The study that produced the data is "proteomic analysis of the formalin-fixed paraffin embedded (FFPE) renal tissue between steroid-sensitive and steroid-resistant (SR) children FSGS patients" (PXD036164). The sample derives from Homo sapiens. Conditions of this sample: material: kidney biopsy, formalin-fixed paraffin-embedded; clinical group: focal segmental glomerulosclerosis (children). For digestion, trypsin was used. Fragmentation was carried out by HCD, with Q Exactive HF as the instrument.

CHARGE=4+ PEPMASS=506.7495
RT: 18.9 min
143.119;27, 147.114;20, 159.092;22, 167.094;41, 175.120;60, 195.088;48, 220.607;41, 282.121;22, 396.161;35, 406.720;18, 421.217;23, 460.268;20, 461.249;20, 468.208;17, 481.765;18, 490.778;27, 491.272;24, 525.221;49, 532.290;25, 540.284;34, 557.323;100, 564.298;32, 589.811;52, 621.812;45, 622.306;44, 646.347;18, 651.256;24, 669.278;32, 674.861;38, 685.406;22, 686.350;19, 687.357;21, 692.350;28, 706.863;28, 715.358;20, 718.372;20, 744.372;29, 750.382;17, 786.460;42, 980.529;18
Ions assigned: y1 +R at 175.120 | y3 +WV at 460.268 | y4 +P at 557.323 | y5 +K at 685.406 | y6 +T at 786.460 | y7 +H(+57.02) at 980.529 | y7(2+) at 490.778 | y8(2+) +M(+15.99) at 564.298 | y9(2+) +D at 621.812 | y11(2+) +GL at 706.863 | y12(2+) +S at 750.382 | b2 +HG at 195.088 | b3 +S at 282.121 | b4 +W at 468.208 | b5 +G at 525.221 | b7 +SG at 669.278 | y4-17 at 540.284 | y7-18(2+) at 481.765 | y9-64(2+) at 589.811 | y11-64(2+) at 674.861 | b7-18 at 651.256 | a2 at 167.094 | imm(W) at 159.092
ID: HGSWGSGLDM(+15.99)H(+57.02)TKPWVR
Posterior probability: 90%
Modified residues: oxidation on M10 and carbamidomethylation on H11 | Formula: C89H130N28O25S | Theoretical neutral mass: 2022.9483 Da | Mass error: +10.2 ppm | Intensity explained: 65% | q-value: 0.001 | Source protein: Betaine--homocysteine S-methyltransferase 1 (BHMT, Q93088) | Protein positions: 328-344 | Species: Homo sapiens | Measured neutral mass: 2022.969 Da | Order not shown by the fragments: H1-G2, W15-V16